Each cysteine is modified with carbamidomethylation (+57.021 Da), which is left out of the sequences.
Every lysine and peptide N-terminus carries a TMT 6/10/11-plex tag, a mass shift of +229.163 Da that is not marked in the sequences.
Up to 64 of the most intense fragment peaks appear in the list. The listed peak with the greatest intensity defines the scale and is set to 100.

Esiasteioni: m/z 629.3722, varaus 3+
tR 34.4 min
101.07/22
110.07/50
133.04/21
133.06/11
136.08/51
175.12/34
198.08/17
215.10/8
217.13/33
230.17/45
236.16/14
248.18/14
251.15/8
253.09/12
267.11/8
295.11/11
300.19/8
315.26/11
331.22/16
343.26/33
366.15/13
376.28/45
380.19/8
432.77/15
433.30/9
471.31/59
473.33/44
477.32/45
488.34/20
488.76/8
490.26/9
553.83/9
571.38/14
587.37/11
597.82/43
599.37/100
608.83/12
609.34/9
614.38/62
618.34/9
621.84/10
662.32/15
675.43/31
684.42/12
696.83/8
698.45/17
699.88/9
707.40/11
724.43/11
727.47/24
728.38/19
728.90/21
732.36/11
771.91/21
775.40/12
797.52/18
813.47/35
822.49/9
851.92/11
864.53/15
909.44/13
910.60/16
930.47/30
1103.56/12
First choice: INLNLIHDHNPK (prob. 99%)
PTMs: only the fixed ones
Matched intensity: 22%
Cleavages seen: 7 of 11
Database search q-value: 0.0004
What each peak is: y1 (376.28), y2 (473.33), y3 (587.37), y4 (724.43), y6++ (488.76), b1 (343.26), b4 (684.42), b6 (910.60), b10++ (707.40), a1 (315.26), Imm-H (110.07), intact tag (230.17)

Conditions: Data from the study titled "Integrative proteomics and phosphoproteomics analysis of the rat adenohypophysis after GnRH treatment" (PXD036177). The biological source of the sample is Rattus norvegicus. Conditions of this sample: material: adenohypophysis; multiplexed conditions: negative control and GnRH (gonadorelin) treated. Digestion enzyme: trypsin. Instrument: Q Exactive HF, HCD.